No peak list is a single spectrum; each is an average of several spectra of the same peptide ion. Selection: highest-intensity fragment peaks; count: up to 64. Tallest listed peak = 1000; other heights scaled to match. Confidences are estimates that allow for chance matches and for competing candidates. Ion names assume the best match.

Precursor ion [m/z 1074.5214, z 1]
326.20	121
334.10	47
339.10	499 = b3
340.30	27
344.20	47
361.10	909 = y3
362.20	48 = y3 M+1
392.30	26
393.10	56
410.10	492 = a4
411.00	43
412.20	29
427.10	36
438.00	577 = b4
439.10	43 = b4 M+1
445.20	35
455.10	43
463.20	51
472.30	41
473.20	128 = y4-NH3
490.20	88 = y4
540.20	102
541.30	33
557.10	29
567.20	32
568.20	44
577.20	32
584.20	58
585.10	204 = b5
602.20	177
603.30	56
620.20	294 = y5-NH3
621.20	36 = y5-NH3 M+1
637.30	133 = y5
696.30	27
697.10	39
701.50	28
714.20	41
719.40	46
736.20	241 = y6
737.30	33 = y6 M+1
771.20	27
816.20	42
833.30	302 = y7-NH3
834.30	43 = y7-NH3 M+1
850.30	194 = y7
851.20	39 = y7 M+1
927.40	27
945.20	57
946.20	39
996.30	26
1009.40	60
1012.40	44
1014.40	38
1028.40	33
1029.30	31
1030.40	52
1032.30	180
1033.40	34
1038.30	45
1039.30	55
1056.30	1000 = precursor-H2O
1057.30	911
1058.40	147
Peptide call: Q[Gln->pyro-Glu]LNVFEGER
Probability: 0.99
Other candidates: none found
Formula: C47H71N13O16
Theoretical neutral mass: 1073.5142 Da
Source protein: DNA-directed RNA polymerase subunit beta' (rpoC, P0A8T7)
Location: 1195-1203
Species: Escherichia coli
Order not shown by the fragments: Q1-L2, G7-R9

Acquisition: Species of origin: Escherichia coli. These are CID spectra. Fragment m/z values are accurate only to about 0.5.